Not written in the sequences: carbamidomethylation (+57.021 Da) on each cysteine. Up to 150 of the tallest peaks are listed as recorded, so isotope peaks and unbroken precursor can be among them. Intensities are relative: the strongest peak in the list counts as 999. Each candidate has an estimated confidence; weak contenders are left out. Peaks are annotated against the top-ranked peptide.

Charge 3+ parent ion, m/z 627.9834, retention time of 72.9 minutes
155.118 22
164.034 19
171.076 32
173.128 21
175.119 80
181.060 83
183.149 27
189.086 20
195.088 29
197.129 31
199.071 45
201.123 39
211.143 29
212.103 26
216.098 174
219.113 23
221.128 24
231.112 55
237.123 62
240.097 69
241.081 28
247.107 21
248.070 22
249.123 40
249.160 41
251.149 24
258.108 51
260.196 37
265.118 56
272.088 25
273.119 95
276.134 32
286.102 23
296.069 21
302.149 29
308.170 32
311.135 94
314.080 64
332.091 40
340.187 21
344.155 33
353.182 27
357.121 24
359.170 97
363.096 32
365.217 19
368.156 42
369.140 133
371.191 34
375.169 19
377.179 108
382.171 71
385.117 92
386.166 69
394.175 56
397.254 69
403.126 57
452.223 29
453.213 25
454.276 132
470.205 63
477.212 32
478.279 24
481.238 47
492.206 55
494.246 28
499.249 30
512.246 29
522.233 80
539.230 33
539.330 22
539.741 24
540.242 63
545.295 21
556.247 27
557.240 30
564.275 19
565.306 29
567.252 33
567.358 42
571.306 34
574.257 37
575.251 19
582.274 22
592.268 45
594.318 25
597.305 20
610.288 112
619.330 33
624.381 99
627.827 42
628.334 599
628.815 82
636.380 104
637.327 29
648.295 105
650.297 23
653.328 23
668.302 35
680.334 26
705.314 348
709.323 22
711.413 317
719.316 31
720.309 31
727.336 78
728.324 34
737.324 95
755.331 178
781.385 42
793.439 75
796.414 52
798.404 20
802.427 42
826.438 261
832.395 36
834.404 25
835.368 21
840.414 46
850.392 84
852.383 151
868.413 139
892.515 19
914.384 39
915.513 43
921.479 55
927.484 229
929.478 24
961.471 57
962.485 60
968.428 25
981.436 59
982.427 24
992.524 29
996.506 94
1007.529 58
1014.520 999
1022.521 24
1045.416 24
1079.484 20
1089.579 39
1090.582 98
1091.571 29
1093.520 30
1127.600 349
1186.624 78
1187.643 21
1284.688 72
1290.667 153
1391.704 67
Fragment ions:
- y2 +IK, 260.196
- y3 +H, 397.254
- y4 +G, 454.276
- y5 +L, 567.358
- y6 +G, 624.381
- y7 +S, 711.413
- y8 +D, 826.438
- y9 +T, 927.484
- y10 +S, 1014.520
- y11 +I, 1127.600
- y12 +Y, 1290.667
- y13 +T, 1391.704
- b2 +SQ, 216.098
- b3 +G, 273.119
- b4 +A, 344.155
- b6 +FT, 592.268
- b7 +Y, 755.331
- b8 +I, 868.413
- y10-H2O, 996.506
- y10-NH3++, 499.249
- y12-NH3++, 637.327
- y15-H2O++, 796.414
- b2-NH3, 199.071
- b6-H2O, 574.257
- b6-NH3, 575.251
- b7-H2O, 737.324
- a6, 564.275
- a7, 727.336
- ST-H2O internal, 171.076
- IS-CO internal, 173.128
- ST internal, 189.086
- GH internal, 195.088
- IS internal, 201.123
- AF internal, 219.113
- FT-CO internal, 221.128
- FT-H2O internal, 231.112
- TY-CO internal, 237.123
- TY-H2O internal, 247.107
- FT internal, 249.123
- HI internal, 251.149
- TY internal, 265.118
- GAF internal, 276.134
- LGH internal, 308.170
- GAFT internal, 377.179
Call: SQGAFTYISTDSGLGHIK
Estimated confidence: secure
Close rivals: none close
Modified residues: none | Precursor mass error: +0.8 ppm | Backbone bonds with an ion: 15 of 17 | Peptide ends: one end was not made by the enzyme | Order not fixed by the main ion series: S1-Q2, I17-K18

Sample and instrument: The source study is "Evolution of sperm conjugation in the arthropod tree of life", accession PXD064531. Conditions of this sample: organism: Cuerna striata; material: spermatostyles (pooled from several males); extract: SDS-PAGE gel slice, in-gel tryptic digest; fraction: gel slice 2. Protease used: trypsin. Measurements were performed with Orbitrap Fusion Lumos as the instrument.